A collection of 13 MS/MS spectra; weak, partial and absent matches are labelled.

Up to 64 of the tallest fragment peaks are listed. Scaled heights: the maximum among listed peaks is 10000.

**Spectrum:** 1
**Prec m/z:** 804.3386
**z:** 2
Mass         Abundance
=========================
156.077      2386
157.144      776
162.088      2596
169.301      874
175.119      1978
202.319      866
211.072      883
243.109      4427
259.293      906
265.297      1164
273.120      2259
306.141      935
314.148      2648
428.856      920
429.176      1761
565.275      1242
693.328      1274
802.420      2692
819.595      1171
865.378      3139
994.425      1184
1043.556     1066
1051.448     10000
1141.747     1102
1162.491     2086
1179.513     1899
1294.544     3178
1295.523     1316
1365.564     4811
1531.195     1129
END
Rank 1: (cam)-ANADQGEGDQNEFR
P(correct): 70%
Fragment assignments:
ion	m/z
y1	175.119
b2	243.109
b3	314.148
b4	429.176
y4	565.275
y5	693.328
y7	865.378
y8	994.425
y9	1051.448
y10-NH3	1162.491
y10	1179.513
y11	1294.544
y12	1365.564

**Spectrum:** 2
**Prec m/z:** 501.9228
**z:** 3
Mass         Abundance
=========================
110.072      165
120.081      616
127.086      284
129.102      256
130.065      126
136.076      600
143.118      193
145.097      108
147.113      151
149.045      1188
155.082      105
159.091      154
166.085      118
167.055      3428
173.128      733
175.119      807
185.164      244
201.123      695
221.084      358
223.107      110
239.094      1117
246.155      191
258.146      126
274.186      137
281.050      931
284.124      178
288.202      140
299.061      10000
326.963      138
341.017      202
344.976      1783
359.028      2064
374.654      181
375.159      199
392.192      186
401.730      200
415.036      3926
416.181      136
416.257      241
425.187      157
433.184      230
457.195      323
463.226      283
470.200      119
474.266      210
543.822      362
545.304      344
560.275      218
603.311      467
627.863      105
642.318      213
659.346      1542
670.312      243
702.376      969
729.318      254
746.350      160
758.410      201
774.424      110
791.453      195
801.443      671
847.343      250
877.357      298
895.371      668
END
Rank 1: (carb)-YGKAPGEVNEQLR
P(correct): 20%
Other contenders: YGK(carb)APGEVNEQLR (prob. 20%)
Localization is not certain.
Fragment assignments, taking the likeliest candidate:
ion	m/z
Y immonium	136.076
y1	175.119
y2	288.202
b3-NH3	375.159
b3	392.192
y3	416.257
b4	463.226
y4	545.304
b5	560.275
y5-NH3	642.318
y5	659.346
b7-NH3	729.318
b7	746.350
y6	758.410

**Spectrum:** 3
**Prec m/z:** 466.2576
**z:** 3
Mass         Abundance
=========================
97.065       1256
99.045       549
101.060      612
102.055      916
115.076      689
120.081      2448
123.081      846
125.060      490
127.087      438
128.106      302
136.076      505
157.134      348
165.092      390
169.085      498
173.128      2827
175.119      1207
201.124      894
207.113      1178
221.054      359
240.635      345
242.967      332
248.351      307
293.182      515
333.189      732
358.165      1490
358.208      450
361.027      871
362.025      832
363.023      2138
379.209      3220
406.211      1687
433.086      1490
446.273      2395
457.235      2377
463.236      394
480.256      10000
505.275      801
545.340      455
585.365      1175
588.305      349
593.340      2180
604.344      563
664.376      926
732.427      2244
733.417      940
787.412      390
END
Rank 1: AYK(carb)VVEAITGFR
P(correct): 75%
Other contenders: (carb)-AYKVVEAITGFR (prob. 10%)
Localization is not certain.
Fragment assignments, taking the likeliest candidate:
ion	m/z
E immonium	102.055
F immonium	120.081
Y immonium	136.076
y1	175.119
a2	207.113
y4++	240.635
y3	379.209
b3	406.211
y4-NH3	463.236
y4	480.256
b4	505.275
y5	593.340
b5	604.344
y6	664.376

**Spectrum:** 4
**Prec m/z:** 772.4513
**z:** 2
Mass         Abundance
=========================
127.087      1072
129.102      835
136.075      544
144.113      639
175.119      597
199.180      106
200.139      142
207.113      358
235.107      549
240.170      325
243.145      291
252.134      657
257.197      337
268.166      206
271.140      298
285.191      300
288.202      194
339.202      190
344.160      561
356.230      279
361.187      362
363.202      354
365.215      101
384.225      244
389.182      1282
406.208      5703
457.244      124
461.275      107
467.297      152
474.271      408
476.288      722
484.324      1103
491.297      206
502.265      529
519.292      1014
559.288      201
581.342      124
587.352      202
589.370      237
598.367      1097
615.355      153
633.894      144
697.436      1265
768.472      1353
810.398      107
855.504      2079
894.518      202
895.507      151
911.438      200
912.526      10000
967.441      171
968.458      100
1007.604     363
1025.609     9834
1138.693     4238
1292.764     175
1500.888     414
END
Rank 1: YAK(carb)ILGSAVNPVLR
P(correct): 90%
Theoretical neutral mass: 1542.8882 Da; Intensity explained: 83%; Stretches of unproven order: Y1-A2, P11-V12
Fragment assignments:
ion	m/z
Y immonium	136.075
y1	175.119
a2	207.113
b2	235.107
int(AK(carb))	243.145
int(K(carb)I-CO)	257.197
int(K(carb)I)	285.191
y2	288.202
int(AK(carb)I)	356.230
b3-NH3	389.182
b3	406.208
y4-NH3	467.297
y4	484.324
a4	491.297
b4-NH3	502.265
b4	519.292
y5-NH3	581.342
y5	598.367
b5-NH3	615.355
y6	697.436
y7	768.472
y8	855.504
y9-H2O	894.518
y9-NH3	895.507
y9	912.526
y10-H2O	1007.604
y10	1025.609
y11	1138.693
y12-NH3	1292.764

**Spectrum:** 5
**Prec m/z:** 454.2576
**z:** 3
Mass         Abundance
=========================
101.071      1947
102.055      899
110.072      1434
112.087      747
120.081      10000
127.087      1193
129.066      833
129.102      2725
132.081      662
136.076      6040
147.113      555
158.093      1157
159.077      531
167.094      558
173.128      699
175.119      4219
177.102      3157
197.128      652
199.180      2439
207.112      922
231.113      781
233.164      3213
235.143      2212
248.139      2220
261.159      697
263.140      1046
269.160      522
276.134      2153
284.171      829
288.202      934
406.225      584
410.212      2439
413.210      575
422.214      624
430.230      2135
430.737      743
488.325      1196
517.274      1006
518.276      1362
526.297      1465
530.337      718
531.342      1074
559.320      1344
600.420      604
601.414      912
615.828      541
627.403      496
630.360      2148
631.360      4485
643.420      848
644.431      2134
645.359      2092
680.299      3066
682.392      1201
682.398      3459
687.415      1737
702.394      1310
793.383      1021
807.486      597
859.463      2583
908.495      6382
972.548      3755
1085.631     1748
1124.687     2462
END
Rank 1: GAFLID(cam)KEGVVR
P(correct): 75%
Fragment assignments:
ion	m/z
a2	101.071
E immonium	102.055
R-NH3 immonium	112.087
F immonium	120.081
b2	129.066
y1-NH3	158.093
y1	175.119
a3	248.139
b3	276.134
y5	559.320
y6	687.415
y7	859.463
y8	972.548
y9	1085.631

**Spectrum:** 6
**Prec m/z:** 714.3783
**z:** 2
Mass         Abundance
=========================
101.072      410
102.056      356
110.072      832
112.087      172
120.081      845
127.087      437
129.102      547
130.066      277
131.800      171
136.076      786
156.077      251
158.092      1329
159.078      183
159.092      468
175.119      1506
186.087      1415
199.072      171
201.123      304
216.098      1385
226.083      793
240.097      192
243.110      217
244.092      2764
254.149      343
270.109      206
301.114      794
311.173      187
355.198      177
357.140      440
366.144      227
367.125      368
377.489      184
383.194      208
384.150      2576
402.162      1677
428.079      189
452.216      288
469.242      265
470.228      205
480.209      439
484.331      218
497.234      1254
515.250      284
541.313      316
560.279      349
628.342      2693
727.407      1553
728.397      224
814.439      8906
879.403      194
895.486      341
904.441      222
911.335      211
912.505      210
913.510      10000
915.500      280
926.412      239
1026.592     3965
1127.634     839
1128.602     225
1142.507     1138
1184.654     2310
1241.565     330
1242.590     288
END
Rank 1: NEGTIVSVSD(-h2o)GIVR
P(correct): 80%
Other contenders: NEGTIVSVS(-h2o)DGIVR (prob. 5%)
Localization is not certain.
Fragment assignments, taking the likeliest candidate:
ion	m/z
E immonium	102.056
R-NH3 immonium	112.087
y1-NH3	158.092
y1	175.119
a2	216.098
b2-H2O	226.083
b2	244.092
b3	301.114
y7-H2O++	355.198
b4-H2O	384.150
b4	402.162
b5-H2O	497.234
b5	515.250
y5	541.313
y6	628.342
y7	727.407
y8	814.439
y9	913.510
y10	1026.592
y11	1127.634
y12	1184.654

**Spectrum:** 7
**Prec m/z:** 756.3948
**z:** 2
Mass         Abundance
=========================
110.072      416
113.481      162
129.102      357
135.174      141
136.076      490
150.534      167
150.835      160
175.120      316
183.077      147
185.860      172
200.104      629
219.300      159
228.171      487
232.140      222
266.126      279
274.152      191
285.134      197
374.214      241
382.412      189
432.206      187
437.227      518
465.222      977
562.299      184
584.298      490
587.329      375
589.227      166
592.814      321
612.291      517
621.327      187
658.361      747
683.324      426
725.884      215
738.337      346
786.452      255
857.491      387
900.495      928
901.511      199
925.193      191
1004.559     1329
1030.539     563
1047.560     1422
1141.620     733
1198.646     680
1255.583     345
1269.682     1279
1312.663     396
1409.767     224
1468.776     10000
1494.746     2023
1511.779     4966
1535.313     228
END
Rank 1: AQAGHFAK(carb)ANVAAGR
P(correct): 85%
Theoretical neutral mass: 1510.7753 Da; Intensity explained: 41%; Stretches of unproven order: A1-Q2, N10-V11
Fragment assignments:
ion	m/z
H immonium	110.072
y1	175.120
b2-NH3	183.077
b2	200.104
y2	232.140
int(AGH)	266.126
y4	374.214
a5	437.227
b5	465.222
y11-NH3++	584.298
y6	587.329
y11++	592.814
b6	612.291
y12++	621.327
y7	658.361
b7	683.324
y9	900.495
y10-NH3	1030.539
y10	1047.560
y13	1312.663
precursor	1511.779

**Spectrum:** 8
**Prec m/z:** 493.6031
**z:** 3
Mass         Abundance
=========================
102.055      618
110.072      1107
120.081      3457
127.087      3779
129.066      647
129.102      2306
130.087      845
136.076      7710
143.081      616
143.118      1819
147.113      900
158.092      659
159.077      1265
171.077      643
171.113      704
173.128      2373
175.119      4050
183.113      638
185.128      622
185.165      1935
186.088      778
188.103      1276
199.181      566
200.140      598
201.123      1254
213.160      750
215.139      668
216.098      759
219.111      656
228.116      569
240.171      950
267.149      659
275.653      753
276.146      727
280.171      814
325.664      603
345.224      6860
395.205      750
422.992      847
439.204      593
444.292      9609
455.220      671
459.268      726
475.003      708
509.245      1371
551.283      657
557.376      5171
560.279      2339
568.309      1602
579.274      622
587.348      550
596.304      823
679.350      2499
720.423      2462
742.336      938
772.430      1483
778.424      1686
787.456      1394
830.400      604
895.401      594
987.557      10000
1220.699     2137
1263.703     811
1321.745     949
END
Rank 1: NTDKEK(carb)YLVGIR
P(correct): 85%
Theoretical neutral mass: 1477.7889 Da; Intensity explained: 36%; Stretches of unproven order: N1-T2, D3-Y7
Fragment assignments:
ion	m/z
E immonium	102.055
Y immonium	136.076
y1-NH3	158.092
y1	175.119
a2	188.103
b2	216.098
y3	345.224
y4	444.292
y5	557.376
b10++	596.304
b6-NH3	742.336
y10	1263.703

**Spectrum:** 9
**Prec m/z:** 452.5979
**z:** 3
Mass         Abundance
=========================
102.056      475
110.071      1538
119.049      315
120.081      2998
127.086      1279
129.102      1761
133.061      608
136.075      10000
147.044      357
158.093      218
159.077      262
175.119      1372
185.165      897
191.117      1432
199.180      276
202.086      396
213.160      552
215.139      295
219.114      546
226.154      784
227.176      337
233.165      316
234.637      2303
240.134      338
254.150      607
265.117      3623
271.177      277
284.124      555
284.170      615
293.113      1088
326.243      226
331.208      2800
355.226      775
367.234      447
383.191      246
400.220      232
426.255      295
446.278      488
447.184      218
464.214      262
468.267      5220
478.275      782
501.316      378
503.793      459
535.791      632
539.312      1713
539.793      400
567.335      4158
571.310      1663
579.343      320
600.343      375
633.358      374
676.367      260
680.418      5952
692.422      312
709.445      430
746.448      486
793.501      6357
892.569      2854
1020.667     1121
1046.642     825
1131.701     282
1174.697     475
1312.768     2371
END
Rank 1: YEK(carb)VILVHGVR
P(correct): 90%
Theoretical neutral mass: 1354.7721 Da; Intensity explained: 67%; Stretches of unproven order: Y1-E2, G9-V10
Fragment assignments:
ion	m/z
E immonium	102.056
H immonium	110.071
Y immonium	136.075
y1-NH3	158.093
y1	175.119
int(VI-CO)	185.165
int(IL-CO)	199.180
int(VI)	213.160
int(IL)	227.176
y4++	234.637
a2	265.117
int(K(carb)V)	271.177
y5++	284.170
b2	293.113
int(VIL)	326.243
y3	331.208
y9+++	355.226
int(EK(carb)V)	400.220
b3-NH3	447.184
b3	464.214
y4	468.267
y5	567.335
b5	676.367
y6	680.418
y7	793.501
y8	892.569
y9-NH3	1046.642
y10-H2O	1174.697

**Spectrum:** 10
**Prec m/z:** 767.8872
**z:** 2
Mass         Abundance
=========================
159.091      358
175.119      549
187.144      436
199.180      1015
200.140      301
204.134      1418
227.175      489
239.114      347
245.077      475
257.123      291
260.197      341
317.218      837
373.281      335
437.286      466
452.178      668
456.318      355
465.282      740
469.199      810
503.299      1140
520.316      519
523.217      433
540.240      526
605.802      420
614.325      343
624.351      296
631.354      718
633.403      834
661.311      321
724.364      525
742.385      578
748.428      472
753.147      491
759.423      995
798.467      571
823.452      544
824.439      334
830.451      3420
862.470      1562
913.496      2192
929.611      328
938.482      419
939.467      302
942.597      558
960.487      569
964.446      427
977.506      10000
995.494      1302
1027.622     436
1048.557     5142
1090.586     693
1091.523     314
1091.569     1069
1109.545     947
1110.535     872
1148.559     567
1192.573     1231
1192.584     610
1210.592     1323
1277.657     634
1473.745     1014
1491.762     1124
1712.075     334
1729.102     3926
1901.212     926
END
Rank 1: EDAK(carb)AFAQQWLGK
P(correct): 90%
Theoretical neutral mass: 1533.7576 Da; Intensity explained: 27%; Stretches of unproven order: E1-D2, A3-K4, A5-F6, A7-Q8, G12-K13
Fragment assignments:
ion	m/z
W immonium	159.091
y2	204.134
b2	245.077
int(QQ)	257.123
y3	317.218
b4-H2O	469.199
y4	503.299
b5-H2O	540.240
y5-NH3	614.325
y5	631.354
y6-NH3	742.385
y7	830.451
y8-NH3	960.487
y9	1048.557

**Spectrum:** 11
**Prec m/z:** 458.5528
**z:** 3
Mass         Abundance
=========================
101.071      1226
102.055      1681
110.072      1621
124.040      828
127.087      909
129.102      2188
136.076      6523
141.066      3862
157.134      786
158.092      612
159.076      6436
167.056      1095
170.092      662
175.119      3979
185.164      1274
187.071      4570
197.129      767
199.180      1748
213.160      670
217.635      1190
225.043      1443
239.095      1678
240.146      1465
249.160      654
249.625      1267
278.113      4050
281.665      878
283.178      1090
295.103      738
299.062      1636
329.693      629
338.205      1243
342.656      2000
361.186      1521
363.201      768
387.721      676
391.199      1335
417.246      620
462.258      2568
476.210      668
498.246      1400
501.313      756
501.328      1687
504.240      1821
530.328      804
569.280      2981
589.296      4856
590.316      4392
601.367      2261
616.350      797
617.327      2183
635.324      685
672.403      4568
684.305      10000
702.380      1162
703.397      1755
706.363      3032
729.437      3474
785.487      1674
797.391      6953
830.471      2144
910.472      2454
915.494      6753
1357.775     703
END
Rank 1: GEGGYLIN(deam)AHGER
P(correct): 99%
Theoretical neutral mass: 1372.6371 Da; Intensity explained: 43%; Stretches of unproven order: G1-E2, G3-Y5, G11-E12
Fragment assignments:
ion	m/z
E immonium	102.055
H immonium	110.072
Y immonium	136.076
y1-NH3	158.092
a2	159.076
y1	175.119
b2	187.071
y4++	249.625
int(GGY)	278.113
y6++	342.656
y3	361.186
int(GGYL)	391.199
y4	498.246
y5	569.280
y6	684.305
y7	797.391
y8	910.472

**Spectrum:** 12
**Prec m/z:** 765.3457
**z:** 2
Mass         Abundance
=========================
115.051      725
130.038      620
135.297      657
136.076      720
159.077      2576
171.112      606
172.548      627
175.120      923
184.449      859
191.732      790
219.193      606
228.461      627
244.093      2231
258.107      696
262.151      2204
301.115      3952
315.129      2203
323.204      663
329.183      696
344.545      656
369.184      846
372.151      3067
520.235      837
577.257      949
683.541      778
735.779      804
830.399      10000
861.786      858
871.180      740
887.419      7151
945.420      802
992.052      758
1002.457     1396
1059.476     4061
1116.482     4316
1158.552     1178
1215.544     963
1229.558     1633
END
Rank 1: GGE(cam)AVNDPNVEESR
P(correct): 25%
Other contenders: (cam)-GGEAVNDPNVEESR (prob. 20%); GGEAVNDPNVE(cam)ESR (prob. 10%); GGEAVNDPNVEE(cam)SR (prob. 10%)
Localization is not certain.
Fragment assignments, taking the likeliest candidate:
ion	m/z
b2	115.051
int(AV)	171.112
y1	175.120
int(GE(cam))	244.093
int(E(cam)A)	258.107
y2	262.151
b3	301.115
int(GE(cam)A)	315.129
b4	372.151
y4	520.235
y7	830.399
y8	945.420
y9	1059.476
y10	1158.552
y11	1229.558

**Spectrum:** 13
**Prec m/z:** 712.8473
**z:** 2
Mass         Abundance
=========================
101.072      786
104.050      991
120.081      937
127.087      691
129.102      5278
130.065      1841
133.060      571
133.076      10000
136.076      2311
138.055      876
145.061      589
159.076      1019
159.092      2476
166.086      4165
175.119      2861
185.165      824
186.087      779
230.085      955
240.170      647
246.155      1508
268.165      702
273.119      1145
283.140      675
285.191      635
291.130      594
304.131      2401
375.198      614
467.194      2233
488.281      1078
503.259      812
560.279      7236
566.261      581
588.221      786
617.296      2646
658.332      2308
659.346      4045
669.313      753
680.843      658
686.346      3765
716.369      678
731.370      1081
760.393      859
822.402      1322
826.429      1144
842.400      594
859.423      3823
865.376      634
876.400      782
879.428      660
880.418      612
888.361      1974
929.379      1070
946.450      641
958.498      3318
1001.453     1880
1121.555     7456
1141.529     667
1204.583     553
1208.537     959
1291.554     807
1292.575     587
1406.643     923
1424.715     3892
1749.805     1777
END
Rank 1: (cam)-VM(ox)YVQQDIAER
P(correct): 85%
Theoretical neutral mass: 1423.6766 Da; Intensity explained: 32%; Stretches of unproven order: V1-M2, Q6-D7, A9-E10
Fragment assignments:
ion	m/z
Q immonium	101.072
a1	129.102
Y immonium	136.076
y1	175.119
b2	304.131
y3	375.198
b3	467.194
y4	488.281
b4	566.261
precursor-CH4SO++	680.843
y6	731.370
y7-NH3	842.400
y7	859.423
y8	958.498
y9	1121.555
y10-CH4SO	1204.583

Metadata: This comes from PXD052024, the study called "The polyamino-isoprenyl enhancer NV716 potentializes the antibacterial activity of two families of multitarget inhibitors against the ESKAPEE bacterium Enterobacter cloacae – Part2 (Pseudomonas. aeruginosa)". Sample origin: Pseudomonas aeruginosa BWHPSA046. Proteins were subjected to digestion with trypsin. Acquired on Q Exactive Plus. Fragment m/z values are singly charged equivalents where a charge could be assigned, and as recorded otherwise.